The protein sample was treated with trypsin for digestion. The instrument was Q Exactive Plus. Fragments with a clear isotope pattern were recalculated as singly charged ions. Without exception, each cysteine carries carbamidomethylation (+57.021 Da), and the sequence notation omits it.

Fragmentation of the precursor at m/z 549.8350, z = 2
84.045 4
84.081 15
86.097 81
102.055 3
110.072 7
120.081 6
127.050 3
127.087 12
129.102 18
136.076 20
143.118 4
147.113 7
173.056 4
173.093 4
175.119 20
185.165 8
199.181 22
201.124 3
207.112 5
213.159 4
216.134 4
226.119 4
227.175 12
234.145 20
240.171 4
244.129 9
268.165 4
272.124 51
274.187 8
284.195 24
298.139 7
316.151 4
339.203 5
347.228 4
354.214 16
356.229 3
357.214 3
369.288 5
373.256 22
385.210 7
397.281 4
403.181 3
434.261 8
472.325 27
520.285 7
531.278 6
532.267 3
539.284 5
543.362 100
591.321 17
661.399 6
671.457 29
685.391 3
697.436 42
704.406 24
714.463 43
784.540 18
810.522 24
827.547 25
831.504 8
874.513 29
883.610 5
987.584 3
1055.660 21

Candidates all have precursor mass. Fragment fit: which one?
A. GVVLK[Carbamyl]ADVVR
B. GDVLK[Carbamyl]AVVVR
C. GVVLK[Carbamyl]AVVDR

Answer: B
The b and y ions that match come to 3 for A, 10 for B and 1 for C.

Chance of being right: 0.90
Peak identities: y(1) (175.119); y(2) (274.187); y(3) (373.256); y(4) (472.325); y(5) (543.362); y(6) (714.463); y(7) (827.547); b(2) (173.056); b(3) (272.124); b(4) (385.210); y(3)-NH3 (356.229); y(6)-NH3 (697.436); y(7)-NH3 (810.522); b(5)-NH3 (539.284); a(3) (244.129); a(4) (357.214); VL-CO internal (185.165); VL internal (213.159); imm(L/I) (86.097)